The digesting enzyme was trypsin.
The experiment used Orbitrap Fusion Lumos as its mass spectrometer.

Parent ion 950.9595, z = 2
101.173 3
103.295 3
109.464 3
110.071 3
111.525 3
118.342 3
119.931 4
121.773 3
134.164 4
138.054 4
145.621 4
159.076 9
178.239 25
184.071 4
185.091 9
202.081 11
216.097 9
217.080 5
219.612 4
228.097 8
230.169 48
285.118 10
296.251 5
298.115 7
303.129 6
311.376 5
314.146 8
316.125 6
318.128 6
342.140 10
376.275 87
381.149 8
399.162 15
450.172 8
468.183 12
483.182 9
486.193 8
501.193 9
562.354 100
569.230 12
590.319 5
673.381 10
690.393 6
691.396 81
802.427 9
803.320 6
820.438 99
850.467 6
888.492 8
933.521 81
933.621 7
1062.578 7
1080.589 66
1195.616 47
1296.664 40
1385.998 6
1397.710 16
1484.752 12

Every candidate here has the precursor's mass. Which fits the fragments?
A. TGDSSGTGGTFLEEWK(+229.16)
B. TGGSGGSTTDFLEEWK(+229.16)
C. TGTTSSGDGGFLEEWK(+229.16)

TGGSGGSTTDFLEEWK(+229.16), listed as B.

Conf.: 99%
Peak assignments:
b2 159.076
internal GGS-H2O 184.071
internal GGS 202.081
b3 216.097
internal TD 217.080
whole tag 230.169
b4-H2O 285.118
b4 303.129
internal TTD 318.128
b5-H2O 342.140
y1 376.275
b6-H2O 399.162
b7-H2O 486.193
y2 562.354
y3-H2O 673.381
y3 691.396
y4-H2O 802.427
b10-H2O 803.320
y4 820.438
y5 933.521
y6-H2O 1062.578
y6 1080.589
y7 1195.616
y8 1296.664
y9 1397.710
y10 1484.752